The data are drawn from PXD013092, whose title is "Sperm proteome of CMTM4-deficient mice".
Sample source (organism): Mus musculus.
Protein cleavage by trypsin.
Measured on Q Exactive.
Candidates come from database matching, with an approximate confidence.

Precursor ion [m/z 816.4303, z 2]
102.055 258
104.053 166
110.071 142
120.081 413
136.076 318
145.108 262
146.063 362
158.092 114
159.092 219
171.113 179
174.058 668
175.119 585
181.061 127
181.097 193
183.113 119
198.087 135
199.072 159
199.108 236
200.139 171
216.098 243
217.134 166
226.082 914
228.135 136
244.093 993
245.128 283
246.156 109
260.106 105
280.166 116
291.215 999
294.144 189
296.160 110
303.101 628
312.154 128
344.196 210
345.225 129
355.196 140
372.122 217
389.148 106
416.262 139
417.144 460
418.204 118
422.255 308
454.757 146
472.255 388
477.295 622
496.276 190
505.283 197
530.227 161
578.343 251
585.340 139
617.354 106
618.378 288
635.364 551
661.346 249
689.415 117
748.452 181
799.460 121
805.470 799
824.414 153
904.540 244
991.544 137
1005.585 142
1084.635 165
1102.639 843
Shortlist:
1. [Acetyl]-MENIPTVGLGTWK[iTRAQ4plex] | almost certain, 99%
Modifications: acetylation on the N-terminus and an iTRAQ 4-plex tag on K13
Formula: C71[13C]3H118N17[15N]O21S
Monoisotopic mass: 1630.8511 Da
Bonds covered: 12 of 12
Neutral mass: 1630.846 Da
Residues the ladder does not order: none
Ion assignments:
102.06 imm E
104.05 imm M
145.11 cleaved tag
146.06 a1
159.09 imm W
171.11 int. GL
174.06 b1
181.10 int. PT-H2O
199.11 int. PT
200.14 int. NI-CO
216.10 int. EN-CO
226.08 int. EN-H2O
228.14 int. NI
244.09 int. EN
291.22 y1
303.10 b2
355.20 int. PTVG
389.15 a3
417.14 b3
477.30 y2
530.23 b4
578.34 y3
617.35 y4-H2O
635.36 y4
748.45 y5
805.47 y6
904.54 y7
1005.59 y8
1084.64 y9-H2O
1102.64 y9